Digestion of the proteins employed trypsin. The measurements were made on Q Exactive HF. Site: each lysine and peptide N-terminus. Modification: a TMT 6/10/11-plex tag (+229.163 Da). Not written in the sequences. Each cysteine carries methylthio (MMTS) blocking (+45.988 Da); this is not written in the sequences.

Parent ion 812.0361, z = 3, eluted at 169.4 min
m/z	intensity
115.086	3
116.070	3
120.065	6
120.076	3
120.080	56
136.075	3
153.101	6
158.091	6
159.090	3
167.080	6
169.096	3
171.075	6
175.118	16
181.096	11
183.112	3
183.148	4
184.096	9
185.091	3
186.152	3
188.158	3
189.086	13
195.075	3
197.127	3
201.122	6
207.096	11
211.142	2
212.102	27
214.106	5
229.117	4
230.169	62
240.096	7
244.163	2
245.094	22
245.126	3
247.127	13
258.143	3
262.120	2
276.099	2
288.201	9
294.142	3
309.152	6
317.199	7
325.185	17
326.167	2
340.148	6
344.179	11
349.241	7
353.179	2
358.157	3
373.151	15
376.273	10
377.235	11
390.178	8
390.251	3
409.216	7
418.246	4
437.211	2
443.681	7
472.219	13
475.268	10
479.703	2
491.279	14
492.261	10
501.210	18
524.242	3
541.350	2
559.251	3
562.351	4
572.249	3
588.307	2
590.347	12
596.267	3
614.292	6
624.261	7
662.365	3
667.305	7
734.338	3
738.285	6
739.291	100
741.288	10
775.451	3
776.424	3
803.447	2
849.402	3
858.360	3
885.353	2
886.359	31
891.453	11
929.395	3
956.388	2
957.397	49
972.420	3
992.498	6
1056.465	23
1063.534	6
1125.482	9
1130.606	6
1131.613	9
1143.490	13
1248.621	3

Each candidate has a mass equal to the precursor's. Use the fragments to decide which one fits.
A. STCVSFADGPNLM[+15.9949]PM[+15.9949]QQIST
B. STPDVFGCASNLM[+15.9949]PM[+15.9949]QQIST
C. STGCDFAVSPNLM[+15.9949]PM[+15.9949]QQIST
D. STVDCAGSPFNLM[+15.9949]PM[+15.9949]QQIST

Answer: C (STGCDFAVSPNLM[+15.9949]PM[+15.9949]QQIST).

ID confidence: 99%
Ions assigned:
y1 120.065
imm(F) 120.080
y2-H2O 189.086
y2 207.096
whole tag 230.169
AVS internal 258.143
b1 317.199
PNL internal 325.185
PM[+15.9949]Q internal 373.151
a2 390.251
b2 418.246
PNLM[+15.9949] internal 472.219
b3 475.268
PM[+15.9949]QQ internal 501.210
a4 596.267
PM[+15.9949]QQI internal 614.292
b4 624.261
b5 739.291
a6 858.360
b6 886.359
a7 929.395
b7 957.397
b8 1056.465
b9-H2O 1125.482
b9 1143.490